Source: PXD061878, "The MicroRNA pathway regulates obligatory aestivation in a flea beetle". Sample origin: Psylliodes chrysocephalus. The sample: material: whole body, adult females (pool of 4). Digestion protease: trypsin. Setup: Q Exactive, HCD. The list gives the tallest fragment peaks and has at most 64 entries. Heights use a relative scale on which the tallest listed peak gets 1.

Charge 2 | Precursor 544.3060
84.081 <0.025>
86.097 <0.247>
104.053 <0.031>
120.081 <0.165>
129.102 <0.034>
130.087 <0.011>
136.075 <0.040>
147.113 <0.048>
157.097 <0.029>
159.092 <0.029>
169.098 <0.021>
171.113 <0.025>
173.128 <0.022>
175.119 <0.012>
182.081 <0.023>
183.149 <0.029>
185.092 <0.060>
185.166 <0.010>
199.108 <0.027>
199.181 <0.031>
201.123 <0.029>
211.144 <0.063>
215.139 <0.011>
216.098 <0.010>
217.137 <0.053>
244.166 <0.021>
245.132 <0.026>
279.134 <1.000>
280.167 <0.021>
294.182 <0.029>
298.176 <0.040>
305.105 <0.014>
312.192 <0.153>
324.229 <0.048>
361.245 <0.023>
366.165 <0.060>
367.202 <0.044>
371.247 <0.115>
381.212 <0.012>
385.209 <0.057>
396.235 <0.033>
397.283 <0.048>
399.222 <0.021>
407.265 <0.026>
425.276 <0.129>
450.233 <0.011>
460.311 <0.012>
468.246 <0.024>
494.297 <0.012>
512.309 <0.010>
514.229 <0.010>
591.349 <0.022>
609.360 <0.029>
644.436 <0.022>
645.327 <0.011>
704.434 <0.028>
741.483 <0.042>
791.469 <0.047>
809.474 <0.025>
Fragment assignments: 182.08 is y1, 279.13 is y2, 366.17 is y3, 199.11 is b2, 312.19 is b3, 425.28 is b4, 609.36 is b6, 809.47 is b8, 645.33 is y6-H2O, 294.18 is b3-H2O, 407.27 is b4-H2O, 591.35 is b6-H2O, 704.43 is b7-H2O, 791.47 is b8-H2O, 171.11 is a2, 397.28 is a4, 157.10 is internal PS-CO, 173.13 is internal SL-CO, 183.15 is internal PL-CO, 185.09 is internal PS, 201.12 is internal SL, 211.14 is internal PL, 280.17 is internal LPS-H2O, 298.18 is internal LPS, 324.23 is internal PLL, 385.21 is internal PSLS, 86.10 is L/I immonium, 136.08 is Y immonium
ID: TPLLPSLSPY (prob. 0.99)
Formula: C52H82N10O15
Calculated mass: 1086.5961 Da
Precursor mass error: +1.2 ppm
Intensity explained: 72%
Bond coverage: 7 of 9
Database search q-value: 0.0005
Protein match: Failed axon connections (PSYICH_LOCUS10171, A0A9P0D4A9)
Position in protein: 70-79
Observed mass: 1086.597 Da
Cleavage: one end was not made by the enzyme
Stretches of unproven order: T1-P2, P5-S6